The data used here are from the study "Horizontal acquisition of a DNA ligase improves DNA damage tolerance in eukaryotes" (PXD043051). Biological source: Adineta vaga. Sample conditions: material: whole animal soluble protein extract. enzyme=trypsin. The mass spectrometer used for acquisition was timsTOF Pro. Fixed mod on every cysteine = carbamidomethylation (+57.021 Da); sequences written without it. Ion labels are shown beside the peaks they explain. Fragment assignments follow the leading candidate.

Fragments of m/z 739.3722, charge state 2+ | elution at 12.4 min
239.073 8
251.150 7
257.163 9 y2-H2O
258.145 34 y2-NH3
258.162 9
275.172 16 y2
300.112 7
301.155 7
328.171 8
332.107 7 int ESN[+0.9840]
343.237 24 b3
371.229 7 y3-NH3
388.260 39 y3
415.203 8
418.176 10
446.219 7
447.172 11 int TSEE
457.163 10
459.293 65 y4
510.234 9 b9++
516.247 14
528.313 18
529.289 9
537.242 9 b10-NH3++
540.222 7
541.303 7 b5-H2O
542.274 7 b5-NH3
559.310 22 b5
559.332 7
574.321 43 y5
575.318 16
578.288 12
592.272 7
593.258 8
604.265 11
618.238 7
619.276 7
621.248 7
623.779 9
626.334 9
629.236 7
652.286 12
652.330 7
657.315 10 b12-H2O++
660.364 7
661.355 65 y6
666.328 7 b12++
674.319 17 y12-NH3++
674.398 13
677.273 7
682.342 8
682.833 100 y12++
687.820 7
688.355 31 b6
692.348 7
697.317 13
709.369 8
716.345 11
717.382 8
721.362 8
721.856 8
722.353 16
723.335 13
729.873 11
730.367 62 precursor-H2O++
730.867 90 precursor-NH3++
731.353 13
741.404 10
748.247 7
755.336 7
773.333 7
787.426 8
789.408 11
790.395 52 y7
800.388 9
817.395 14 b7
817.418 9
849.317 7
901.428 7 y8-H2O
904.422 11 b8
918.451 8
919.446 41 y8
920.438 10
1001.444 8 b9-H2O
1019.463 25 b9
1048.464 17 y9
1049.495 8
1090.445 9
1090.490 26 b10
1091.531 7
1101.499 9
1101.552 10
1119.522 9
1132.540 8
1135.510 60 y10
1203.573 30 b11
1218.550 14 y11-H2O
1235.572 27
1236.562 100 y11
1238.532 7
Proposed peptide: LKTSEEESN[+0.9840]ALQK (0.99)
Theoretical neutral mass: 1476.7308 Da
Precursor mass error: -0.6 ppm
Intensity explained: 65%
Backbone bonds with an ion: 12 of 12
Order taken from the database: none